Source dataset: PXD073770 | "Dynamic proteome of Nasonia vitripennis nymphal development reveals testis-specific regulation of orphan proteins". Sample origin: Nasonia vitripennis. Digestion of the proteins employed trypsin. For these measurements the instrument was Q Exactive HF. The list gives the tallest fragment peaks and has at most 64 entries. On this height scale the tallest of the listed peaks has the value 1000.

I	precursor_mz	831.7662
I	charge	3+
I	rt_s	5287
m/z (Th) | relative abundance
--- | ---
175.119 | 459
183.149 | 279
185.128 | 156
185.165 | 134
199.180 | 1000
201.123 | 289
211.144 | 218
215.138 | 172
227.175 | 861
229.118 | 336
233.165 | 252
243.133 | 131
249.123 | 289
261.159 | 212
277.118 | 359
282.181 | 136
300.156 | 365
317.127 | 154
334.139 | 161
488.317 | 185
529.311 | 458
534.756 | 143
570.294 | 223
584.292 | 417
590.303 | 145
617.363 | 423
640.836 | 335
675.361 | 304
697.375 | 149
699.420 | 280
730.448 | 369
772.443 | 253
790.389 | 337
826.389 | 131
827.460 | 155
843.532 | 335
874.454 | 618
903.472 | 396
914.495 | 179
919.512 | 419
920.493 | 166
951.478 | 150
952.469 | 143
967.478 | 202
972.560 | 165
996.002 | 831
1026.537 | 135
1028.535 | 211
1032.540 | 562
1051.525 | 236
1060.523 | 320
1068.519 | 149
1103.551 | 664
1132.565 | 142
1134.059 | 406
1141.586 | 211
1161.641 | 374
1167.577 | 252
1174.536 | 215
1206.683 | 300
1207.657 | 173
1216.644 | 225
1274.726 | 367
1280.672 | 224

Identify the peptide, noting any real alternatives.
ILFEGWSGDDVLELFNNIQKR (prob. 0.99)

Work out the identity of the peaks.
175.119 (y1), 199.180 (a2), 227.175 (b2), 334.139 (int. FEG), 772.443 (y6), 874.454 (y15 2+), 919.512 (y7), 996.002 (y17 2+), 1051.525 (y18-H2O 2+), 1060.523 (y18 2+), 1134.059 (y19 2+), 1161.641 (y9), 1274.726 (y10)

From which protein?
Chitinase domain-containing protein 1 (100123001, A0A7M7G750), residues 151 to 171.

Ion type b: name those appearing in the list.
b2.

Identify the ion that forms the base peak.
m/z 199.180: a2, the first 2 residues (IL), charge 1+, minus CO.